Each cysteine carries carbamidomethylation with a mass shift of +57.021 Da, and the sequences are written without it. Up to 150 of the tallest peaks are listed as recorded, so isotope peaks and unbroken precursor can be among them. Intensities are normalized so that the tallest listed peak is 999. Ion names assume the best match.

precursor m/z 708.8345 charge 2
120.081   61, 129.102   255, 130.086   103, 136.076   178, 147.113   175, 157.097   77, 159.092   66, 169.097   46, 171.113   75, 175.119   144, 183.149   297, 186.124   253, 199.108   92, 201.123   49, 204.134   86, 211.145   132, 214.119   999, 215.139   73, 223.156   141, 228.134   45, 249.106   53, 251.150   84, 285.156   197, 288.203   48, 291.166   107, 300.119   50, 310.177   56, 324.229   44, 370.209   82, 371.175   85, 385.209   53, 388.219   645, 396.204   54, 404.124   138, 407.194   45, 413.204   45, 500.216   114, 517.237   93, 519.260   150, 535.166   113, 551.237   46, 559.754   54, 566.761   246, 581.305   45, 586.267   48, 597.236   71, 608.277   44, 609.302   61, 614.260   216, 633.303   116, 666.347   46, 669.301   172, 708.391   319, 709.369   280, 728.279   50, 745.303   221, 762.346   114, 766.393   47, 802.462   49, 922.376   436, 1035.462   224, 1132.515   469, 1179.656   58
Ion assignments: 129.102 -> y1-18, 130.086 -> y1-17, 147.113 -> y1, 169.097 -> internal-AP, 183.149 -> internal-PL-28, 186.124 -> a2, 204.134 -> y2, 211.145 -> internal-PL, 214.119 -> b2, 285.156 -> b3, 291.166 -> y3, 370.209 -> y4-18, 371.175 -> internal-PLC, 388.219 -> y4, 404.124 -> internal-CEN, 500.216 -> internal-PLCE, 519.260 -> y5, 535.166 -> internal-CENM, 566.761 -> y10^2, 614.260 -> internal-PLCEN, 633.303 -> y6, 745.303 -> internal-PLCENM, 762.346 -> y7, 922.376 -> y8, 1035.462 -> y9, 1132.515 -> y10
Potential peptides: {"(carb)-GLAPLCENMPSGK": "99%"}
Mods: carbamylation on the N-terminus | Chemical formula: C58H97N17O20S2 | Mass error: +0.5 ppm | Intensity explained: 67% | From protein: Cytosol aminopeptidase (LAP3, P28838) | Residues: 330-342 | Measured neutral mass: 1415.654 Da | Order not shown by the fragments: G1-L2

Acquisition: This one is from Homo sapiens. Sample conditions: clinical group: histologically normal; time: adult; material: monocytes; extract: basic reversed-phase peptide fractionation; method: basic reversed-phase fractionation, LTQ Orbitrap Elite; fraction: 08. Dissociation method: HCD.